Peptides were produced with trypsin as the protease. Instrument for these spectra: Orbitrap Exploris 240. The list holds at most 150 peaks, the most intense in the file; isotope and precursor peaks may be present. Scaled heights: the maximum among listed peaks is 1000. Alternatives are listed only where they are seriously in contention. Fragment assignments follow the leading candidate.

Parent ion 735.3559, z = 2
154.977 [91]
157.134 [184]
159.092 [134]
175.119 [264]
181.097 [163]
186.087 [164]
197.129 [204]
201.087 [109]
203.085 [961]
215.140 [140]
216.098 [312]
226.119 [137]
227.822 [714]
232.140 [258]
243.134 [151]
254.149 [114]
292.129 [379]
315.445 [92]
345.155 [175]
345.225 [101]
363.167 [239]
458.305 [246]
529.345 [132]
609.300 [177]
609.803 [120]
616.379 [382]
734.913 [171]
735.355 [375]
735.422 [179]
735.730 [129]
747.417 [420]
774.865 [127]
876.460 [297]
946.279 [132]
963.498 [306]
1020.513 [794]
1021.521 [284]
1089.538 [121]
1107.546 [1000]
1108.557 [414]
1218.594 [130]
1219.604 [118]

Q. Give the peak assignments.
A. y1 175.119 | y2 232.140 | y3 345.225 | y4 458.305 | y5 529.345 | y6 616.379 | y7 747.417 | y8 876.460 | y9 963.498 | y10 1020.513 | y11 1107.546 | b3 363.167 | y11-H2O 1089.538 | y12-H2O 2+ 609.300 | b3-H2O 345.155 | precursor 2+ 735.355 | SQ internal 216.098 | y12-H2O 2+ isotope 609.803 | y10 isotope 1021.521 | y11 isotope 1108.557

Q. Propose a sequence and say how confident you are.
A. FSQSGSEMSALLGR - firm

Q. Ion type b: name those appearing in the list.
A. b3.

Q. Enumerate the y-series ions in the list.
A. y1, y2, y3, y4, y5, y6, y7, y8, y9, y10 and y11.

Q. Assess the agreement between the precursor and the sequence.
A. Calc. m/z 735.3563, error -0.5 ppm.